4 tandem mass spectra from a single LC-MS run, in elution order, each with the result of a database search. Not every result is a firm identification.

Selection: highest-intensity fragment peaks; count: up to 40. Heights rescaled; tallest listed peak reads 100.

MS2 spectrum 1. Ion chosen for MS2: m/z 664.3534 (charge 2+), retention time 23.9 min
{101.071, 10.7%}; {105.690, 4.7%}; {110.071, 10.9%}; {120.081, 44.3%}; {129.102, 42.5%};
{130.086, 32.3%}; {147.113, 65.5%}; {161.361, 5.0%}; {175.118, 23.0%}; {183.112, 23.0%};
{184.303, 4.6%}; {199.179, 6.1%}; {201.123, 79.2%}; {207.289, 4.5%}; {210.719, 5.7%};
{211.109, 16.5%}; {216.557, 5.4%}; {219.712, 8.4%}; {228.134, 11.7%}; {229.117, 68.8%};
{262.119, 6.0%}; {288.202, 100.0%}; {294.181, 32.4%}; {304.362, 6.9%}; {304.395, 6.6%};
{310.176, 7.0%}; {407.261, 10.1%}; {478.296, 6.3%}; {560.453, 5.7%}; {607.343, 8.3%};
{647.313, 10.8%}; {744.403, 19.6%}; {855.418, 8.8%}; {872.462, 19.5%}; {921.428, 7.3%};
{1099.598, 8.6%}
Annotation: 101.07 = Imm-Q, 110.07 = Imm-H, 120.08 = Imm-F, 129.10 = y1-H2O, 130.09 = y1-NH3, 147.11 = y1, 201.12 = a2, 211.11 = b2-H2O, 228.13 = internal-VQ, 229.12 = b2, 294.18 = y2, 310.18 = b3-H2O, 407.26 = y3, 478.30 = y4, 607.34 = y5, 744.40 = y6, 872.46 = y7
Leading candidate: EVVQQHEALFK (prob. 0.99)
Formula: C60H94N16O18
Theoretical neutral mass: 1326.6932 Da
Explained intensity: 66%

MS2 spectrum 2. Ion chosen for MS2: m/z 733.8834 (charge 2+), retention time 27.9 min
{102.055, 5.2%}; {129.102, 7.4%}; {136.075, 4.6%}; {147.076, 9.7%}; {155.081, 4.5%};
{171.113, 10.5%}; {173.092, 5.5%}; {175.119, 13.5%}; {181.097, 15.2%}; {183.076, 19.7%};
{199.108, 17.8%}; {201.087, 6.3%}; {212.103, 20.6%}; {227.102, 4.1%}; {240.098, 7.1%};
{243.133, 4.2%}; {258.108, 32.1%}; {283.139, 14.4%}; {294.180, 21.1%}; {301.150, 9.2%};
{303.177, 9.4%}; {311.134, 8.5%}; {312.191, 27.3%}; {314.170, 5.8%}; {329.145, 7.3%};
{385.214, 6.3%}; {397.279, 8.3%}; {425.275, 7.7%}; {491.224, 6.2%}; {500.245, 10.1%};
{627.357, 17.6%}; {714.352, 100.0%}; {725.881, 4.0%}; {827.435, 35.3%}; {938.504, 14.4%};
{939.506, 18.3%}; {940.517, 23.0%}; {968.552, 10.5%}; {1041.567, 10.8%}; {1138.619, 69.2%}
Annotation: 102.06 = a1, 171.11 = internal-PT-CO, 173.09 = a2, 175.12 = y1, 181.10 = internal-PT-H2O, 183.08 = b2-H2O, 199.11 = internal-PT, 201.09 = b2, 212.10 = internal-PN, 240.10 = b3-H2O, 258.11 = b3, 283.14 = internal-PNA, 294.18 = internal-PTI-H2O, 301.15 = a4, 303.18 = y3, 311.13 = b4-H2O, 312.19 = internal-PTI, 329.15 = b4, 425.28 = internal-PTII, 714.35 = y7, 827.44 = y8, 940.52 = y9, 1041.57 = y10, 1138.62 = y11
Leading candidate: EAGAPTIIPNAEGAR (prob. 0.99)
Formula: C62H103N19O22
Theoretical neutral mass: 1465.7525 Da
Explained intensity: 78%

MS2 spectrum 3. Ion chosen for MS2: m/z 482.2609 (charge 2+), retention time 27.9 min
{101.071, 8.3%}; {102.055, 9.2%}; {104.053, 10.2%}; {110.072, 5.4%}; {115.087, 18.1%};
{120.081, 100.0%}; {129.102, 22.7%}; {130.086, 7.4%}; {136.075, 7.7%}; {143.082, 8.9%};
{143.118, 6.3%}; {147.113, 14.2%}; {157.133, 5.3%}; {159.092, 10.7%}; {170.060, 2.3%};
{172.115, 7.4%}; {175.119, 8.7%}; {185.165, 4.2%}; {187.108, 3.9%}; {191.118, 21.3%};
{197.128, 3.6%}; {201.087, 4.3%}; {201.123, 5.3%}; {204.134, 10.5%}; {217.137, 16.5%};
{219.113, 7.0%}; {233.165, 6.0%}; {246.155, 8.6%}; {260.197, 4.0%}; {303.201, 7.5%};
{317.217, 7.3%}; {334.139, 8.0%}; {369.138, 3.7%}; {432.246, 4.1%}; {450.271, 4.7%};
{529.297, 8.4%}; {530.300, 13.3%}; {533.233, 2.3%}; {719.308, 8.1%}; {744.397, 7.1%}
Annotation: 102.06 = Imm-E, 115.09 = a2, 120.08 = Imm-F, 129.10 = y1-H2O, 130.09 = y1-NH3, 143.08 = b2, 147.11 = y1, 187.11 = y2-NH3, 201.09 = internal-AE, 204.13 = y2, 303.20 = y3, 450.27 = y4
Leading candidate: AAEEIFVGK (prob. 0.35); alternatively AAEELFVGK (prob. 0.35); alternatively EAAEFIVGK (prob. 0.10); alternatively another sequence or form (prob. 0.20)

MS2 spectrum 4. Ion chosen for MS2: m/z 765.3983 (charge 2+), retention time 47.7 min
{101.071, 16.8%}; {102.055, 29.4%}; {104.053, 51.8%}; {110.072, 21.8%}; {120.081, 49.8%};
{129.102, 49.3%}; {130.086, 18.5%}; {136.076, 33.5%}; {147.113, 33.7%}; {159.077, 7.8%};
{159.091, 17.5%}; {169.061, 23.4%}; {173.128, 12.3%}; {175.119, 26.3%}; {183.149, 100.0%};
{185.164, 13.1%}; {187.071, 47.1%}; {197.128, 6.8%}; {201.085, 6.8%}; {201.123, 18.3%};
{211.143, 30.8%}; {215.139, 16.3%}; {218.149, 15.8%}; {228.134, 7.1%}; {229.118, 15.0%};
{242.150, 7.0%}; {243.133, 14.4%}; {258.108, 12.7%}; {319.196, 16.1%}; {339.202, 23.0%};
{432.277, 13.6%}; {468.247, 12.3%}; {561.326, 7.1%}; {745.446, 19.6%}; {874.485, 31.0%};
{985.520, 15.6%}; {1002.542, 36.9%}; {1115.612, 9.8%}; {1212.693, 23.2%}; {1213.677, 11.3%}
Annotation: 101.07 = Imm-Q, 102.06 = a1, 104.05 = Imm-M, 129.10 = y1-H2O, 130.09 = y1-NH3, 147.11 = y1, 159.08 = a2, 169.06 = b2-H2O, 183.15 = internal-PI-CO, 187.07 = b2, 197.13 = internal-LT-H2O, 201.09 = internal-EA, 201.12 = y2-NH3, 211.14 = internal-PI, 215.14 = internal-LT, 218.15 = y2, 242.15 = internal-IQ, 243.13 = internal-LE, 258.11 = internal-QE, 319.20 = y3, 339.20 = internal-PIQ, 432.28 = y4, 468.25 = internal-PIQE, 561.33 = y5, 745.45 = y7, 874.49 = y8, 985.52 = y9-NH3, 1002.54 = y9, 1115.61 = y10, 1212.69 = y11
Leading candidate: EGMPIQEALELTAK (prob. 0.99)
Formula: C66H112N16O23S
Theoretical neutral mass: 1528.7807 Da
Explained intensity: 77%

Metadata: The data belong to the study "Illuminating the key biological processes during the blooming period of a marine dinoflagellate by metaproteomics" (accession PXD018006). Taxonomy: Prorocentrum donghaiense. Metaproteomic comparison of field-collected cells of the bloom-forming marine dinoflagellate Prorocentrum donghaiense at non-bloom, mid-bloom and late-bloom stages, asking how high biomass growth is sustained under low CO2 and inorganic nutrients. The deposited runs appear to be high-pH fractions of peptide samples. Conditions of this sample: material: cells (field phytoplankton); setting: coastal sea, dinoflagellate bloom area; extract: tryptic peptides, high-pH reversed-phase fraction. The peptides result from digestion with trypsin. Instrument: Q Exactive HF, HCD.